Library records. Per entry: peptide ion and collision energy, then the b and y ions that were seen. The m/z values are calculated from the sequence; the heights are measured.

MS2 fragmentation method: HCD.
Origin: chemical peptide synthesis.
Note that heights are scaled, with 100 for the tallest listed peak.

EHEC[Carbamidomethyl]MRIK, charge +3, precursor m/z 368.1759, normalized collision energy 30
147.1128(100) = y1
267.1088(69) = b2
354.1882(55) = y5^2
416.2980(53) = y3
707.3691(42) = y5
478.7075(39) = b7^2
547.3384(36) = y4
418.7095(21) = y6^2
487.2390(20) = y7^2
422.1654(16) = b6^2

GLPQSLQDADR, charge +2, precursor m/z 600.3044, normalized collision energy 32
515.2516(100) = y9^2
804.3846(59) = y7
1029.4960(16) = y9
932.4432(14) = y8
175.1190(12) = y1
604.2686(12) = y5
717.3526(10) = y6
476.2100(9) = y4
361.1830(8) = y3
171.1128(3) = b2
466.7253(2) = y8^2

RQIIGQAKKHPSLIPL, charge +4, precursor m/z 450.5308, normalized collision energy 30
524.3229(100) = b14^3
486.6282(71) = b13^3
229.1547(48) = y2
729.4386(18) = b13^2
132.1019(16) = y1
398.2510(8) = b3
448.9335(7) = b12^3
511.3351(5) = b4
580.8542(5) = b10^2
672.8966(4) = b12^2
568.3566(3) = b5
696.4152(3) = b6
512.3247(3) = b9^2
411.2556(2) = y11^3
767.4523(2) = b7
556.6738(2) = b15^3
448.2773(1) = b8^2
629.3806(1) = b11^2
505.6521(1) = y14^3
384.2298(1) = b7^2
284.6819(1) = b5^2

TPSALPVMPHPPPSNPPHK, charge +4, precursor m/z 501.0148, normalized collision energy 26
511.2661(100) = y14^3
485.7589(81) = y9^2
478.2773(79) = y4
766.3956(78) = y14^2
470.2609(65) = b5
602.8147(32) = y11^2
668.3350(30) = y12^2
239.6423(28) = y4^2
199.1077(27) = b2
970.5105(27) = y9
357.1768(26) = b4
717.8691(22) = y13^2
516.2708(22) = b10^2
554.2883(21) = y10^2
381.2245(20) = y3
548.9608(19) = y15^3
592.3202(17) = y5
567.3137(16) = b6
564.7972(16) = b11^2
437.2325(14) = y8^2
679.3522(14) = y6
147.1128(14) = y1
705.3659(13) = b14^2
613.3235(13) = b12^2
402.2122(11) = y11^3
762.3874(11) = b15^2
776.4050(10) = y7
873.4577(8) = y8
797.4226(8) = b8
296.6637(6) = y5^2
634.0015(5) = y18^3
286.1397(3) = b3
1031.5343(3) = b10
445.8924(2) = y12^3
191.1159(2) = y3^2
324.1750(2) = y9^3

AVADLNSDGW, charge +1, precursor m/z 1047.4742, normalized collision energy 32
357.1768(100) = b4
171.1128(52) = b2
470.2609(33) = b5
262.1186(20) = y2
242.1499(19) = b3
578.2205(18) = y5
584.3038(17) = b6
205.0972(17) = y1
464.1776(12) = y4
377.1456(11) = y3
671.3359(10) = b7
691.3046(9) = y6
786.3629(7) = b8
843.3843(4) = b9
877.3687(4) = y8

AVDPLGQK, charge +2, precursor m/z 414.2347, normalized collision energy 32
542.3297(100) = y5
657.3566(53) = y6
171.1128(39) = b2
332.1928(35) = y3
271.6685(13) = y5^2
445.2769(12) = y4
147.1128(11) = y1
286.1397(10) = b3
275.1714(6) = y2
383.1925(5) = b4
756.4250(3) = y7
329.1819(2) = y6^2
681.3566(1) = b7

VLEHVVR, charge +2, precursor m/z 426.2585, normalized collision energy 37
639.3573(100) = y5
510.3147(98) = y4
175.1190(86) = y1
255.6610(86) = y4^2
373.2558(70) = y3
274.1874(39) = y2
752.4413(37) = y6
213.1598(21) = b2
376.7243(11) = y6^2
479.2613(9) = b4
320.1823(9) = y5^2
578.3297(3) = b5

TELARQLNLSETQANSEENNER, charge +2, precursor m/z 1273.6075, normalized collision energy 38
175.1190(100) = y1
532.2474(69) = y4
231.0975(66) = b2
1291.5509(63) = y11
1158.5624(53) = y20^2
661.2900(51) = y5
571.3198(50) = b5
344.1816(45) = b3
1255.6641(40) = b11
1062.4447(37) = y9
1507.6255(36) = y13
790.3326(36) = y6
304.1616(35) = y2
1620.7096(34) = y14
926.5054(31) = b8
1190.5032(29) = y10
877.3646(28) = y7
1847.8365(26) = y16

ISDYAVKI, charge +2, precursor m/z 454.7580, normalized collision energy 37
260.1969(100) = y2
359.2653(20) = y3
201.1234(17) = b2
795.4247(16) = y7
593.3657(11) = y5
430.3024(11) = y4
316.1503(7) = b3
132.1019(6) = y1
708.3926(5) = y6
777.4141(3) = b7
550.2507(1) = b5

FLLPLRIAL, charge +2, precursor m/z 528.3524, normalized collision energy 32
682.4610(100) = y6
261.1598(47) = b2
795.5451(33) = y7
341.7342(20) = y6^2
585.4083(5) = y5
908.6292(3) = y8
398.2762(3) = y7^2
472.3242(2) = y4
374.2438(2) = b3
132.1019(2) = y1
203.1390(1) = y2
740.4818(1) = b6
924.6029(1) = b8
853.5658(1) = b7
370.7445(1) = b6^2
471.2966(1) = b4